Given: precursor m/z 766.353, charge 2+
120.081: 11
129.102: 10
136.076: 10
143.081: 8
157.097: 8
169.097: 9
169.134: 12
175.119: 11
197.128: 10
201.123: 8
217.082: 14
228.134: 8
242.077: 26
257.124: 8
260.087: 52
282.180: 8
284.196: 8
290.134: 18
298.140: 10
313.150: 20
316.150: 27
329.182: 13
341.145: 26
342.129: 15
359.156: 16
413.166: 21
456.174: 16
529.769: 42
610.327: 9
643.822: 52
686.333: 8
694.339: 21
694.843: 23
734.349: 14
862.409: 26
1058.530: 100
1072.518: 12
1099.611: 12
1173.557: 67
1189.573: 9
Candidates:
1. (+43.01)-DTVDPVQDEMLAR: confident
Mods: carbamylation on the N-terminus; Theoretical neutral mass: 1530.6984 Da; Intensity explained: 59%; Bonds covered: 6 of 12; Source protein: DNA replication licensing factor MCM2 (MCM2, P49736); Organism: Homo sapiens; Precursor neutral mass: 1530.691 Da; Stretches of unproven order: D1-T2, P5-V6, D8-A12
Labelled peaks:
- int PV-CO, 169.134
- y1+, 175.119
- int PV, 197.128
- int TV, 201.123
- int VQ, 228.134
- b2-H2O+, 242.077
- b2+, 260.087
- int TVD-H2O, 298.140
- int TVD, 316.150
- b3-H2O+, 341.145
- b3+, 359.156
- b4-H2O+, 456.174
- y9++, 529.769
- y6+, 734.349
- y7+, 862.409
- y9+, 1058.530
- y10+, 1173.557

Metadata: The sample material stems from Homo sapiens. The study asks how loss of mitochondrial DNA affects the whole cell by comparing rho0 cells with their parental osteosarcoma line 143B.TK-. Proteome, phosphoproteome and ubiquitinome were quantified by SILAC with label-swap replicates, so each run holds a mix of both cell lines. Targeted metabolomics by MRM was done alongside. Conditions of this sample: material: cells; strain: 143B.TK- and its rho0 derivative (mixed); method: SILAC labelling, Q Exactive; silac mix: rho0 cells versus parental 143B.TK- cells. Enzyme used for proteolysis: trypsin. Fragmentation by HCD.